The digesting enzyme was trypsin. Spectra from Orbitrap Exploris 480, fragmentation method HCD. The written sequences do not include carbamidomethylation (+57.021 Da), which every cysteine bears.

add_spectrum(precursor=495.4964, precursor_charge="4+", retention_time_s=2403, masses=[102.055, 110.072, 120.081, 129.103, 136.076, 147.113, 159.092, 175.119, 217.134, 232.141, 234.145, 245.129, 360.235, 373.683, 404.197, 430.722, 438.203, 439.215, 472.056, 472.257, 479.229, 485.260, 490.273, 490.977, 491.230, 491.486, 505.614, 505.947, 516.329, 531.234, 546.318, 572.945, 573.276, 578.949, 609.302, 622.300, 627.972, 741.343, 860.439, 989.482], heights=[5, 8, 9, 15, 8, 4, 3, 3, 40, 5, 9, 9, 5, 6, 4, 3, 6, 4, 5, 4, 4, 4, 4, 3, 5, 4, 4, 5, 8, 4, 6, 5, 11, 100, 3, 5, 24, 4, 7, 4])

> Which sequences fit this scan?
PFPRPEEHEGEQWKGR
Conf.: secure

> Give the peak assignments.
102.055 (imm(E)), 110.072 (imm(H)), 120.081 (imm(F)), 159.092 (imm(W)), 175.119 (y(1)), 217.134 (a(2)), 232.141 (y(2)), 245.129 (b(2)), 360.235 (y(3)), 430.722 (y(7)(2+)), 546.318 (y(4)), 578.949 (y(14)(3+)), 609.302 (int PRPEE), 627.972 (y(15)(3+)), 741.343 (y(12)(2+)), 860.439 (y(7)), 989.482 (y(8))

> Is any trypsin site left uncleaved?
Yes; the enzyme missed 1, after K14.

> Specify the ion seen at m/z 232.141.
m/z 232.141 is assigned as y(2), that is, the last 2 residues (GR), charge 1+.